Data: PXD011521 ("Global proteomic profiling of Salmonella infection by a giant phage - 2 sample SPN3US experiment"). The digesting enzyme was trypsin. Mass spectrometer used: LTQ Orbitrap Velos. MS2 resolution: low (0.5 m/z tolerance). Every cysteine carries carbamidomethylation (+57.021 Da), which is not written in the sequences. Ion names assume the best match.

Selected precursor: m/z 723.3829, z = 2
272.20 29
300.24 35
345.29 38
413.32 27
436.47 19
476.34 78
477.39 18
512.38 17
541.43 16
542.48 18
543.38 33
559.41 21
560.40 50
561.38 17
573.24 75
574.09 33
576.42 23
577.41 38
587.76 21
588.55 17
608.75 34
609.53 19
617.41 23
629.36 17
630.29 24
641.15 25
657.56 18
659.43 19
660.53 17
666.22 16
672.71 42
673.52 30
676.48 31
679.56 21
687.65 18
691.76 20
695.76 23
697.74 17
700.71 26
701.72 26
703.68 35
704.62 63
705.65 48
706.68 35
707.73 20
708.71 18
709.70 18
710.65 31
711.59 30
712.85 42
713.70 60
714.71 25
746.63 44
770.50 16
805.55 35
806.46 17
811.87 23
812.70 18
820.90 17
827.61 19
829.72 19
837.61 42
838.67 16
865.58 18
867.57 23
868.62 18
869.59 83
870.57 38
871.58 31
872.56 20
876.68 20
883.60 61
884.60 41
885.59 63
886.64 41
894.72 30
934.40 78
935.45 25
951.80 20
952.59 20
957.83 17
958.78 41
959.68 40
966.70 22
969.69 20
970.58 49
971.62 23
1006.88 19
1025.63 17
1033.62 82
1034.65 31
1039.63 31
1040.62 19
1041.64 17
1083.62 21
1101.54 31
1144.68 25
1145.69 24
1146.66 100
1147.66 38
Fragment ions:
272.20,a2
300.24,b2
345.29,y3
413.32,b3
476.34,y4
477.39,y4 iso1
512.38,b4
559.41,y5-18
577.41,y5
659.43,y6-17
676.48,y6
770.50,b6
805.55,y7
806.46,y7 iso1
869.59,b7
870.57,b7 iso1
934.40,y8
935.45,y8 iso1
970.58,b8
971.62,b8 iso1
1033.62,y9
1034.65,y9 iso1
1083.62,b9-18
1101.54,b9
1146.66,y10
1147.66,y10 iso1
What it could be: {"WLIVEEVTMPTK": "99%"}
Mods: none | Calculated mass: 1444.7636 Da | Explained intensity: 33% | Bonds covered: 8 of 11 | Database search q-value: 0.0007 | Order not fixed by the main ion series: W1-L2, P10-K12